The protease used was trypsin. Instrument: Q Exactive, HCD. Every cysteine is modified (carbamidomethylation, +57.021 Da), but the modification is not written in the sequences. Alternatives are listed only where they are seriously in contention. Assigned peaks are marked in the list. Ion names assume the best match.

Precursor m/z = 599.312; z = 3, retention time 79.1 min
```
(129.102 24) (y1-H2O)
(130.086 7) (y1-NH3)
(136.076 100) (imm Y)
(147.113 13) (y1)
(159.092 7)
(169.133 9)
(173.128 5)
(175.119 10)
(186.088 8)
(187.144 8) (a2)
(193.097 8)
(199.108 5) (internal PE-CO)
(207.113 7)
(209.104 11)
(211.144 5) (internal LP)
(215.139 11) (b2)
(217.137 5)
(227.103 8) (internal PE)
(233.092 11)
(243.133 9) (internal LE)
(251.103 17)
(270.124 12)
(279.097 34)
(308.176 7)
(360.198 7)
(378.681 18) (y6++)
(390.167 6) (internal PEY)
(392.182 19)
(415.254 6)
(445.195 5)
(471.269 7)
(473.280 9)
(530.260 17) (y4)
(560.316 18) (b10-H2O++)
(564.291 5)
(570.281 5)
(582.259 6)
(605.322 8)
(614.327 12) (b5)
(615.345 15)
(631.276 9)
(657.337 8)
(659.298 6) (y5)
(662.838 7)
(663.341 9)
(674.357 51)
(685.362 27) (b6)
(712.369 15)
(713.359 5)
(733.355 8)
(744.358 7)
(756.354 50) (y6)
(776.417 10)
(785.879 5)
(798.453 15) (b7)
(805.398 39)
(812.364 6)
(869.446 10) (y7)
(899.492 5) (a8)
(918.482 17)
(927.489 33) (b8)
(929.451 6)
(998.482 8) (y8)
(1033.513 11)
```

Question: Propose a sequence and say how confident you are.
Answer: TIRQDALELPEYGYK (confidence 99%)

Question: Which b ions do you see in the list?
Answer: b2, b5, b6, b7 and b8.

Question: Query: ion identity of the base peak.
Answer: The peak at m/z 136.076 is the ion imm Y, which here means the immonium ion of tyrosine.

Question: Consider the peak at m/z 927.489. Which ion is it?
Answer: The ion at m/z 927.489 is b8, corresponding to the first 8 residues (TIRQDALE), charge 1+.